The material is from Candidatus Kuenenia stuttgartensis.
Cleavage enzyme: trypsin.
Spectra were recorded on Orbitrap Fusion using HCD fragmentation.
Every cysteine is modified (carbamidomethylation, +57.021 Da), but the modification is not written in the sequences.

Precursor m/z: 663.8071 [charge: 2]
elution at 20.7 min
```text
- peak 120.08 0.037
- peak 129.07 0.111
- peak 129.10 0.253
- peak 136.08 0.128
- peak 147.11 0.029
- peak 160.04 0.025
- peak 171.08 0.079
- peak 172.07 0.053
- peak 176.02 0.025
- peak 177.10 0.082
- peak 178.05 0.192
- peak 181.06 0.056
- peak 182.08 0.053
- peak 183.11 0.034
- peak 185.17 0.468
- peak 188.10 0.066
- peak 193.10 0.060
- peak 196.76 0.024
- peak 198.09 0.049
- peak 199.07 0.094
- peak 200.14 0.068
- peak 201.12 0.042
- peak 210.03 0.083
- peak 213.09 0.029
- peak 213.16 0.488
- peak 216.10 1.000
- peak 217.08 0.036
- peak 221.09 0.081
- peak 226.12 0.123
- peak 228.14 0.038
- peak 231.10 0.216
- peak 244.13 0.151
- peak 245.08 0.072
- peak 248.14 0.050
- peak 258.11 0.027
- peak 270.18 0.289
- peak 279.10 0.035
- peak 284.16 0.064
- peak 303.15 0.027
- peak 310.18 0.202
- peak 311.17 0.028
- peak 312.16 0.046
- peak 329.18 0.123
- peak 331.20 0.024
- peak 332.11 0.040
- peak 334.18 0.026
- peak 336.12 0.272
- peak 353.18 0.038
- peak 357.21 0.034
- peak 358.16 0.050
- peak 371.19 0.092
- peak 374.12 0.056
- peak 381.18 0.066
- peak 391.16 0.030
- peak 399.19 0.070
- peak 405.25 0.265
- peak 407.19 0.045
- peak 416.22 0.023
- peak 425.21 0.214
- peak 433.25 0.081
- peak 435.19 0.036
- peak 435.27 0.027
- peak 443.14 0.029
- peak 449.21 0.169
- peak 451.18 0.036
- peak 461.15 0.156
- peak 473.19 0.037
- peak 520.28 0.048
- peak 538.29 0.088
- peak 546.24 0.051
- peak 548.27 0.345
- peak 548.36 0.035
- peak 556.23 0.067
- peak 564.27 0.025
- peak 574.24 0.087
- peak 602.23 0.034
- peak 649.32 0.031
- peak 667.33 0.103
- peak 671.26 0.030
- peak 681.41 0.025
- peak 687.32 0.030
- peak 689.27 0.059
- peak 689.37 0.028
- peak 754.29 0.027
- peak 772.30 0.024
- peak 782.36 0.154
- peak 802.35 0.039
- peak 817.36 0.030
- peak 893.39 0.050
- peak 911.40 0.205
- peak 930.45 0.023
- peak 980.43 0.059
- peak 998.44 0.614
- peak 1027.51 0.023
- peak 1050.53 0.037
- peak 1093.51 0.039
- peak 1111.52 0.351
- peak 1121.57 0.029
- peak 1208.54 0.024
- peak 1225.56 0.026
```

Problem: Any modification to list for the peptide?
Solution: No, nothing to report.

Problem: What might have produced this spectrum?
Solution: TNLSEDEIDKY (99%)

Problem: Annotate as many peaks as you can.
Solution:
136.08,Y immonium
182.08,y1
188.10,a2
198.09,b2-H2O
199.07,b2-NH3
216.10,b2
310.18,y2
311.17,b3-H2O
312.16,b3-NH3
329.18,b3
332.11,internal SED
357.21,internal IDK
358.16,internal DEI
374.12,internal EDE
399.19,b4-NH3
407.19,y3-H2O
416.22,b4
425.21,y3
461.15,internal SEDE
473.19,internal DEID
520.28,y4-H2O
538.29,y4
564.27,b10-H2O++
649.32,y5-H2O
667.33,y5
772.30,b7-NH3
782.36,y6
893.39,y7-H2O
911.40,y7
980.43,y8-H2O
998.44,y8
1093.51,y9-H2O
1111.52,y9
1208.54,y10-NH3
1225.56,y10